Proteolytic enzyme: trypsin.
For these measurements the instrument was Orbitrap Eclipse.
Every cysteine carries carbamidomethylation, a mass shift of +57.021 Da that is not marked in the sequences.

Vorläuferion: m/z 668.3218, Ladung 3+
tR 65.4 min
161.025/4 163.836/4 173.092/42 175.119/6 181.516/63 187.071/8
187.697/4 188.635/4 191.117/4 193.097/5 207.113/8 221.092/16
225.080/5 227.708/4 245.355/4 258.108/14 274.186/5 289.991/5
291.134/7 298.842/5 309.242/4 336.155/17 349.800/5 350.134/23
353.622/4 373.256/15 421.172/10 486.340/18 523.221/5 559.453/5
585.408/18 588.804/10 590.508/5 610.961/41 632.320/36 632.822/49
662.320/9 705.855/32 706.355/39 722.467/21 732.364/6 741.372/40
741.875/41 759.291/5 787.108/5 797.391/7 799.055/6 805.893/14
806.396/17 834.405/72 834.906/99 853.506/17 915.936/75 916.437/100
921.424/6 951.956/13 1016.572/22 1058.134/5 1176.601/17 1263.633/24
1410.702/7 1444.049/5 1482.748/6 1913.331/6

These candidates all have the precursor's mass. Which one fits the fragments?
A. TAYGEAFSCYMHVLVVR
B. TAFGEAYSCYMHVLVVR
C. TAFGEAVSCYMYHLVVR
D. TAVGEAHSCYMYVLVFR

A
Per candidate, the matched b and y ions number 20 for A, 14 for B, 6 for C and 3 for D.

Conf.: confident
Peak assignments:
* 173.092 = b2
* 175.119 = y1
* 187.071 = internal GE
* 193.097 = internal YG-CO
* 221.092 = internal YG
* 258.108 = internal GEA
* 274.186 = y2
* 336.155 = b3
* 350.134 = internal YGE
* 373.256 = y3
* 421.172 = internal AYGE
* 486.340 = y4
* 585.408 = y5
* 588.804 = y9(2+)
* 610.961 = y15(3+)
* 632.320 = y10(2+)
* 632.822 = y10(2+) isotope
* 662.320 = parent-H2O(3+)
* 705.855 = y11(2+)
* 706.355 = y11(2+) isotope
* 722.467 = y6
* 732.364 = y12-H2O(2+)
* 741.372 = y12(2+)
* 741.875 = y12(2+) isotope
* 805.893 = y13(2+)
* 806.396 = y13(2+) isotope
* 834.405 = y14(2+)
* 834.906 = y14(2+) isotope
* 853.506 = y7
* 915.936 = y15(2+)
* 916.437 = y15(2+) isotope
* 1016.572 = y8
* 1176.601 = y9
* 1263.633 = y10
* 1410.702 = y11